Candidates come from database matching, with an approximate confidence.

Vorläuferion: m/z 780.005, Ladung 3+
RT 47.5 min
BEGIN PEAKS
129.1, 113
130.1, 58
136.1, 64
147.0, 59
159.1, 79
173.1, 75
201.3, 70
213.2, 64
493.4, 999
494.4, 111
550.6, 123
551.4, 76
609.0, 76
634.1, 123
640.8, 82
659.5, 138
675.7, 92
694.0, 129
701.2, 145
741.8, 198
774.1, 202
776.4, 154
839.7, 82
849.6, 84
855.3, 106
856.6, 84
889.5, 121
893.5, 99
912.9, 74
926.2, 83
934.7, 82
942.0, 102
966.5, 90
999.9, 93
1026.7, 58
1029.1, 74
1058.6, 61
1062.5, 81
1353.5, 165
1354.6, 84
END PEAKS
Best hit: DRDYDDIDDDDPFNPQARR
How sure: high
Modifications: none
Formula: C96H140N30O39
Theoretical neutral mass: 2336.9894 Da
Matched intensity: 37%
Bond coverage: 5 of 18
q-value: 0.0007
Organism: Mus musculus
Neutral mass: 2336.993 Da
Order not fixed by the main ion series: D1-Y4, D5-I7, P12-F13, P15-R19
Fragment annotation: 136.1 Imm-Y | 493.4 y8^2+ | 550.6 b4 | 741.8 y6 | 856.6 b14^2+ | 893.5 b7 | 1353.5 b11 | 1354.6 b11 13C

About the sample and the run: In terms of species, the sample is from Mus musculus. Recorded for this sample: strain: Swiss; material: brain synaptic membrane fraction; time: postnatal day 15; extract: immunoprecipitation, on-bead tryptic digest. Digestion enzyme: trypsin. Instrument = Orbitrap Fusion Lumos; fragmentation = HCD. Low-resolution MS/MS; allow 0.5 m/z on fragment masses.